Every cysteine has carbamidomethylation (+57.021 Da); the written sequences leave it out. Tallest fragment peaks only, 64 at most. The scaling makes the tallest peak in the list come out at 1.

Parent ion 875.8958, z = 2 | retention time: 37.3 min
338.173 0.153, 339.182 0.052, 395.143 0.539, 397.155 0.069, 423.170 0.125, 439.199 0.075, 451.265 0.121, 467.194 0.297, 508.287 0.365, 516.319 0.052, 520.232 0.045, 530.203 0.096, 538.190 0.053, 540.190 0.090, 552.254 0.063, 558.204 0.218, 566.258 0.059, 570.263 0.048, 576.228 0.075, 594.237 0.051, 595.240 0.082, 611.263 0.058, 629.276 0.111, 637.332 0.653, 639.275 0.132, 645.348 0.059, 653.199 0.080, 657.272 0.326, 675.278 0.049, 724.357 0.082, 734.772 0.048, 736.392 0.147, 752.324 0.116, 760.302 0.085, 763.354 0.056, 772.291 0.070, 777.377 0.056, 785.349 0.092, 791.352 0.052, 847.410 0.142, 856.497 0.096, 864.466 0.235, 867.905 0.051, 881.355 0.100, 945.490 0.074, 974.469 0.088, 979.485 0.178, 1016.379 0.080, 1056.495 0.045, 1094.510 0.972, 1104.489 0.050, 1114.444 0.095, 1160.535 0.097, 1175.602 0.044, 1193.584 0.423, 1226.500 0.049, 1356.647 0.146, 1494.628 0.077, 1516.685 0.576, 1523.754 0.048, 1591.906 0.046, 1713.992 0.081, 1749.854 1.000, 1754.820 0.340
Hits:
1. SFCYVDDQVEGIYR	99%
Monoisotopic mass: 1749.7668 Da
Share of listed intensity explained: 53%
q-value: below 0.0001
Protein match: UDP-glucuronate decarboxylase (SAMN05444388_101909, A0A1M5HL88)
Measured neutral mass: 1749.777 Da
Residues whose order the peaks leave open: S1-F2, I12-R14
Assignments:
  395.143 b3
  423.170 internal CYV
  451.265 y3
  508.287 y4
  540.190 b4-H2O
  558.204 b4
  629.276 a5
  637.332 y5
  657.272 b5
  736.392 y6
  772.291 b6
  864.466 y7
  979.485 y8
  1094.510 y9
  1114.444 b9
  1193.584 y10
  1356.647 y11
  1516.685 y12

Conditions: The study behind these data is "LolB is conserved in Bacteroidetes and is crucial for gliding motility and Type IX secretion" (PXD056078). The sample was taken from Flavobacterium johnsoniae. Digested with trypsin. Which instrument? timsTOF Pro.